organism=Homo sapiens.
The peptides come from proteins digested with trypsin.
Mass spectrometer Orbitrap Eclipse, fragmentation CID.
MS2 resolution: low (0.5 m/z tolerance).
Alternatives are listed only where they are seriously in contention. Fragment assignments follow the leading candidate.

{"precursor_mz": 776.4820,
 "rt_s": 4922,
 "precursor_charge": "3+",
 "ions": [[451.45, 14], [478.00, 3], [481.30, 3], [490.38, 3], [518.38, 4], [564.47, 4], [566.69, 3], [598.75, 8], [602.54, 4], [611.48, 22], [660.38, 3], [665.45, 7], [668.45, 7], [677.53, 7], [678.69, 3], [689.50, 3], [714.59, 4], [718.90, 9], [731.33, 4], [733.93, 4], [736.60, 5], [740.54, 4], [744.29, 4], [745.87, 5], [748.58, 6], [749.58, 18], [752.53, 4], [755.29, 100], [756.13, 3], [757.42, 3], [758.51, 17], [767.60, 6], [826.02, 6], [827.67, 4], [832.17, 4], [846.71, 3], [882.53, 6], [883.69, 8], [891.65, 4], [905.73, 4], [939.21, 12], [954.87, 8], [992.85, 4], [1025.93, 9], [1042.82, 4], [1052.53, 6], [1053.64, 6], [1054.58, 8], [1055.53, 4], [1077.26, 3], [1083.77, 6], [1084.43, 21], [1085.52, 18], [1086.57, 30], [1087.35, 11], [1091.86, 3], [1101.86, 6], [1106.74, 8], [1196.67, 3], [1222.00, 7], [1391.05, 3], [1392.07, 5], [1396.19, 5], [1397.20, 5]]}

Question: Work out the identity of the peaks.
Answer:
451.45 y1 +K[TMTpro]
883.69 y2 +K[TMTpro]
954.87 y3 +A
1025.93 y4 +A
1222.00 y6 +PV
611.48 y6++
718.90 y8++ +TN
832.17 y10++ +IL
905.73 y11++ +M[Oxidation]
518.38 b2 +[TMTpro]-NV
665.45 b3 +M[Oxidation]
891.65 b5 +IL
992.85 b6 +T
1106.74 b7 +N
939.21 b12++
490.38 a2

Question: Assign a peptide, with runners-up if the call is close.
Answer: [TMTpro]-NVM[Oxidation]ILTNPVAAK[TMTpro]K[TMTpro] (prob. 99%)